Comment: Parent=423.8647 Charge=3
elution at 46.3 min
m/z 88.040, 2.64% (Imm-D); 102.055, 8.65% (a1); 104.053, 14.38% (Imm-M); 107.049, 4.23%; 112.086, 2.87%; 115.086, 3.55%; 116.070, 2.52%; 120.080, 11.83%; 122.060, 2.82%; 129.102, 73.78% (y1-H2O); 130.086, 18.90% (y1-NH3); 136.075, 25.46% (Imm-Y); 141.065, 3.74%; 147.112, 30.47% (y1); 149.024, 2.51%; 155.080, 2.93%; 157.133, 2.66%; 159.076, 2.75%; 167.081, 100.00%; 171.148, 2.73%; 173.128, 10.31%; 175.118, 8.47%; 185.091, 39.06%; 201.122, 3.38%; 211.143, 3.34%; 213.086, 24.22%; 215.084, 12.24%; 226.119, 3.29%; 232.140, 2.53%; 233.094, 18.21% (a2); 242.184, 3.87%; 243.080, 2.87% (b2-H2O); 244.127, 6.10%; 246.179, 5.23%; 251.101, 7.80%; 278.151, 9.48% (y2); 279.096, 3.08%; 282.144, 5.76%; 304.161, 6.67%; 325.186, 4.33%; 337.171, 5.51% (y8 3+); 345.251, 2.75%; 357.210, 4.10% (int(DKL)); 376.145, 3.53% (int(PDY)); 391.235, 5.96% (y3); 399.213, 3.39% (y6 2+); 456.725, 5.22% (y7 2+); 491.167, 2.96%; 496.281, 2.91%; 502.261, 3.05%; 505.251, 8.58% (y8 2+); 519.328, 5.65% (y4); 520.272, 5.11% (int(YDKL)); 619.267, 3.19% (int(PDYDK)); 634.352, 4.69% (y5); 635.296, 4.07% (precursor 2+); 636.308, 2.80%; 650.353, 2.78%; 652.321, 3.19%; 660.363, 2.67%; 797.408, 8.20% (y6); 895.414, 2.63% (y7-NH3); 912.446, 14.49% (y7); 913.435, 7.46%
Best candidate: EMPDYDKLMK (near certain, 99%)
Modified residues: none; Formula: C55H88N12O18S2; Monoisotopic mass: 1268.5781 Da; Precursor mass error: -4.6 ppm; Share of listed intensity explained: 47%; Backbone bonds with an ion: 8 of 9; From protein: phosphoserine phosphatase (thrH, A0A0K2GIK2); Taxon: Nitrospira moscoviensis; Residues the ladder does not order: E1-M2

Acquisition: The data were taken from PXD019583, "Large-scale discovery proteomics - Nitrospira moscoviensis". Source species: Nitrospira moscoviensis. The sample: run type: fraction series; strain: M-1; genome: NZ_CP011801.1; material: cells; medium: NOB mineral salts medium with nitrite; setting: membrane bioreactor, steady state; extract: soluble protein fraction, high pH reversed-phase fractionated; fraction: high pH fraction 3. The proteins were cleaved with trypsin. Instrument | Q Exactive.